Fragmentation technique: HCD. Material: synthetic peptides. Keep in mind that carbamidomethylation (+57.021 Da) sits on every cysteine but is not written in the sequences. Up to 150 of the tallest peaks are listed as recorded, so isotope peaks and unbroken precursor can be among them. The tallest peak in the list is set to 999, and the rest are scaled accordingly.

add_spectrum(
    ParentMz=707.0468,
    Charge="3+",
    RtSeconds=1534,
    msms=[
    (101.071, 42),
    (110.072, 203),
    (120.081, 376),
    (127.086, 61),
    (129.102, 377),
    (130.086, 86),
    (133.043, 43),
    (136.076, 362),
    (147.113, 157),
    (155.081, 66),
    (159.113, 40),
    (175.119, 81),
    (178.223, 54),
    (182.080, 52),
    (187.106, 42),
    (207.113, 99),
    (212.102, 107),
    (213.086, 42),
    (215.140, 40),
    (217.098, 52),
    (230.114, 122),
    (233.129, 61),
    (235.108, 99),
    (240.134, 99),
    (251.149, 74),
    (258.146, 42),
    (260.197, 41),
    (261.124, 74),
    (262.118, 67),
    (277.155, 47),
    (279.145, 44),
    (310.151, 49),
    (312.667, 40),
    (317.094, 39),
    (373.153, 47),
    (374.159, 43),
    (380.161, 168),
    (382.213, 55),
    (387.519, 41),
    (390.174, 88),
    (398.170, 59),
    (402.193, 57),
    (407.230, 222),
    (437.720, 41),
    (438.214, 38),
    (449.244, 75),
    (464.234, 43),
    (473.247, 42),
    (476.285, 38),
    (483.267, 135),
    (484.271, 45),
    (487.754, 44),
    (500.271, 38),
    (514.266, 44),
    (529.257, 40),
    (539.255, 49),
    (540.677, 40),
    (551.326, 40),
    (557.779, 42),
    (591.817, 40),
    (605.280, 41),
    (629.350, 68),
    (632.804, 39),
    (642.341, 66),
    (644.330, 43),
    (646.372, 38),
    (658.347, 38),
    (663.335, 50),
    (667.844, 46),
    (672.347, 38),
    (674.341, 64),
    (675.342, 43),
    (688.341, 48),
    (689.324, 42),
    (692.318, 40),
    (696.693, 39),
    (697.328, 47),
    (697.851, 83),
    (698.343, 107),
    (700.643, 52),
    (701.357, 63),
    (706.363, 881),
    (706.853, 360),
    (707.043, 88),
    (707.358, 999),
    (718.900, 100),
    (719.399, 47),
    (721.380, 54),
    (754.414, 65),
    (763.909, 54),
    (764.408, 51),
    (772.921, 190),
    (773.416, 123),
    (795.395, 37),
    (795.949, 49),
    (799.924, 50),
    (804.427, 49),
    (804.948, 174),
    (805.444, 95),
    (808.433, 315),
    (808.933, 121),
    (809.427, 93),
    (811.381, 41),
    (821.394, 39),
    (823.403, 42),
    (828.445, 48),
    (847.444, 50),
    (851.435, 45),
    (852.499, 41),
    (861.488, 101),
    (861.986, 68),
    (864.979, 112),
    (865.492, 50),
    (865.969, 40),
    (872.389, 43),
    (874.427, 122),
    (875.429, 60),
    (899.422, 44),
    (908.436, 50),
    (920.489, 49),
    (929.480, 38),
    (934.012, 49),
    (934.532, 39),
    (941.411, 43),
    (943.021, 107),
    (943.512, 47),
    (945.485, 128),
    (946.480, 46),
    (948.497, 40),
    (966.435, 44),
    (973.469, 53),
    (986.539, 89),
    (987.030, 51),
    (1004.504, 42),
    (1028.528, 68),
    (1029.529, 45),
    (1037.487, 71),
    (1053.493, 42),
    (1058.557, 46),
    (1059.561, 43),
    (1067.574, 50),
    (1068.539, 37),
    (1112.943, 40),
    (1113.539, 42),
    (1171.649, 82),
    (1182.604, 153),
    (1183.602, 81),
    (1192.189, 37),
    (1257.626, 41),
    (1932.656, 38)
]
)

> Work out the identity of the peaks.
129.102 is y1-H2O, 120.081 is F immonium, 136.076 is Y immonium, 808.433 is y7, 407.230 is y3, 110.072 is H immonium, 804.948 is y14(2+), 380.161 is b3-H2O, 147.113 is y1, 945.485 is y8, 943.021 is y16(2+), 861.488 is y15(2+), 718.900 is y12(2+), 235.108 is b2, 207.113 is a2, 240.134 is internal EK-H2O, 805.444 is y14(2+) isotope, 986.539 is y17(2+), 130.086 is y1-NH3, 1171.649 is y10, 261.124 is internal PY, 251.149 is internal IH, 861.986 is y15(2+) isotope, 754.414 is y13(2+), 233.129 is internal PY-CO, 398.170 is b3, 721.380 is y6, 217.098 is b2-H2O, 795.949 is y14-H2O(2+), 934.012 is y16-H2O(2+), 310.151 is internal TAH, 719.399 is y12(2+) isotope, 277.155 is internal YL, 1058.557 is y9, 946.480 is y8 isotope, 464.234 is y8-H2O(2+), 1059.561 is y9 isotope, 473.247 is y8(2+), 258.146 is internal EK, 852.499 is y15-H2O(2+), 215.140 is internal LT, 948.497 is b8

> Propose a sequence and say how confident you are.
FSYLTAHKIIHSGEKPYK (0.99)

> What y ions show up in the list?
y1, y3, y6, y7, y8, y9, y10, y12, y13, y14, y15, y16 and y17.

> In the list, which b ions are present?
b2, b3 and b8.

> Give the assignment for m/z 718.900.
mz=718.900; ion=y12(2+); description=the last 12 residues (HKIIHSGEKPYK), charge 2+

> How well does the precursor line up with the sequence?
The mass error is -3.6 ppm, as the calculated m/z is 707.0493.